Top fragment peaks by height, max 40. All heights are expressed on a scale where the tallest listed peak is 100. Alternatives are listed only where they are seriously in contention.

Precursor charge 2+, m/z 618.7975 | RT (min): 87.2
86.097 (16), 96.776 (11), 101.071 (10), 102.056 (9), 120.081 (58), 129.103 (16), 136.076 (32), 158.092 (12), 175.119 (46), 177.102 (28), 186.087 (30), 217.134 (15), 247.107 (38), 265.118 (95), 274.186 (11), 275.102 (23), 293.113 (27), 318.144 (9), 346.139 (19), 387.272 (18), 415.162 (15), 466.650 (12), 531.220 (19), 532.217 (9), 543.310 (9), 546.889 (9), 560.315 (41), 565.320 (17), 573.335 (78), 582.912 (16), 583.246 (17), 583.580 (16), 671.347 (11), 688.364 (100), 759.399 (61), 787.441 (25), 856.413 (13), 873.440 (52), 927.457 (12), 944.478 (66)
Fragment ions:
* 86.097 = imm L/I
* 102.056 = a(1)
* 136.076 = imm Y
* 158.092 = y(1)-NH3
* 175.119 = y(1)
* 186.087 = int(AN)
* 265.118 = a(2)
* 274.186 = y(2)
* 275.102 = b(2)-H2O
* 293.113 = b(2)
* 346.139 = b(3)-H2O
* 387.272 = y(3)
* 531.220 = b(5)-H2O
* 573.335 = y(5)
* 688.364 = y(6)
* 759.399 = y(7)
* 856.413 = y(8)-NH3
* 873.440 = y(8)
* 927.457 = y(9)-NH3
* 944.478 = y(9)
Candidate peptides:
1. EYANADGELVR (confidence 99%)
Modified residues: none | Chemical formula: C52H81N15O20 | Error: +1.8 ppm | Peptide ends: one end was not made by the enzyme | Order taken from the database: E1-Y2, G7-E8

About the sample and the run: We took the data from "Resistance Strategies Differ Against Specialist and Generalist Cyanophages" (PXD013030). Experimental condition: organism: Synechococcus; treatment: cyanophage infection. Enzyme: trypsin. Tandem mass spectra were obtained on Q Exactive by means of HCD fragmentation.